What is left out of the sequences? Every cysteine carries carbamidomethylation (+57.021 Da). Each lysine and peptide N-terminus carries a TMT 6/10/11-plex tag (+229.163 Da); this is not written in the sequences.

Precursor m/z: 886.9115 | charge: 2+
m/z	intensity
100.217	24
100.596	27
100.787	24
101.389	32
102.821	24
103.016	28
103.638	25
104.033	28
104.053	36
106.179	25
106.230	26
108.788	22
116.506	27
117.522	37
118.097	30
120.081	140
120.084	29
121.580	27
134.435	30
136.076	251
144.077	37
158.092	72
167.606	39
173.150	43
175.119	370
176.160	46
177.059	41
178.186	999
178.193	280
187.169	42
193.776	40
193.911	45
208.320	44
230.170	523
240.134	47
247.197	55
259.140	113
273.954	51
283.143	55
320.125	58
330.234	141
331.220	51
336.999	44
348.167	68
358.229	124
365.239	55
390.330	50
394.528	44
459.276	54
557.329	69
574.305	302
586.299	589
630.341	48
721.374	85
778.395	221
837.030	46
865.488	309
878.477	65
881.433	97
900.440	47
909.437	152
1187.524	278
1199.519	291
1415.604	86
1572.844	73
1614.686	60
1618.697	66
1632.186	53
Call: QTDFGMYDYFTR, probability 99%
PTMs: only the fixed ones | Formula: C78[13C]4H114N17[15N]O24S | Theoretical neutral mass: 1771.8079 Da | Error: +0.3 ppm
Assigned peaks:
104.053 immonium M
120.081 immonium F
136.076 immonium Y
158.092 y_1-NH3+
175.119 y_1+
230.170 intact tag
259.140 y_2-NH3+
320.125 DFG internal
330.234 a_1+
358.229 b_1+
459.276 b_2+
574.305 b_3+
586.299 y_4+
721.374 b_4+
778.395 b_5+
909.437 b_6+
1187.524 b_8+
1199.519 y_9+
1415.604 y_11+

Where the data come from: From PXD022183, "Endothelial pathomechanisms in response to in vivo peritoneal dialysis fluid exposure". Species: Homo sapiens. Protease for the digest: trypsin. Instrument = Q Exactive; fragmentation = HCD.